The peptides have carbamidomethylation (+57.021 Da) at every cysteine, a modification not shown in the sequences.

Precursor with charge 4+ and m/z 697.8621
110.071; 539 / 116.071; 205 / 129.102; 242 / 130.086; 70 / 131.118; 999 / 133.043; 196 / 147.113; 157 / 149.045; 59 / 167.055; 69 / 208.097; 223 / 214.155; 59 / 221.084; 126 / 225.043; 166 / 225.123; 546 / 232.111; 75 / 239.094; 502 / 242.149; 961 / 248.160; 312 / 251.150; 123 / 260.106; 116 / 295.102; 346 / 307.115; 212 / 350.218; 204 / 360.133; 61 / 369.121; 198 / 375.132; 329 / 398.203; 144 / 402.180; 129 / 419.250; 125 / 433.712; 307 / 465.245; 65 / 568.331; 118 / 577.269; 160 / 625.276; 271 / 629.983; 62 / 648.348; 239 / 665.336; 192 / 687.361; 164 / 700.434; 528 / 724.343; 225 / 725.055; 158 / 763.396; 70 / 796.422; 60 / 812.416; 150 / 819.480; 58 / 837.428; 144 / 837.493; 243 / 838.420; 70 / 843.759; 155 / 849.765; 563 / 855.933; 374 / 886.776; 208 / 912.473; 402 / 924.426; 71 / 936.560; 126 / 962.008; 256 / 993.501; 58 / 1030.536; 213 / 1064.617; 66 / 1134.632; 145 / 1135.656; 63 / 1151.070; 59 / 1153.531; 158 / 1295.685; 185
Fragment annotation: 147.113: y(1) +K, 248.160: y(2) +T, 700.434: y(6), 837.493: y(7) +H, 419.250: y(7)++, 936.560: y(8) +V, 1064.617: y(9) +Q, 1135.656: y(10) +A, 568.331: y(10)++, 1295.685: y(11) +C, 648.348: y(11)++, 812.416: y(14)++ +NDV, 855.933: y(15)++ +S, 912.473: y(16)++ +I, 962.008: y(17)++ +V, 1030.536: y(18)++ +H, 687.361: y(18)+++, 725.055: y(19)+++ +L, 763.396: y(20)+++ +D, 796.422: y(21)+++ +V, 849.765: y(22)+++ +C, 242.149: b(2) +LQ, 402.180: b(3) +C, 433.712: b(7)++, 129.102: y(1)-H2O, 130.086: y(1)-NH3, 116.071: y(2)-NH3++, 819.480: y(7)-H2O, 225.123: b(2)-NH3, 214.155: a(2), 232.111: int CV-CO, 251.150: int LH, 260.106: int CV, 350.218: int LHV, 360.133: int CAQ, 375.132: int CVD, 465.245: int VDLH, 110.071: H immonium, 133.043: C(cam) immonium
What it could be:
#1 LQCVDLHVISNDVCAQVHPQKVTK | high, 99%
Modified residues: only the fixed ones
Elemental formula: C119H198N36O37S2
Theoretical neutral mass: 2787.4160 Da
Mass error: +1.2 ppm
Cleavages seen: 17 of 23
Protein: Prostate-specific antigen (KLK3, P07288)
Organism: Homo sapiens
Measured neutral mass: 2787.419 Da

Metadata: The sample was sourced from Homo sapiens. The digest was prepared with trypsin. Which fragmentation method? HCD.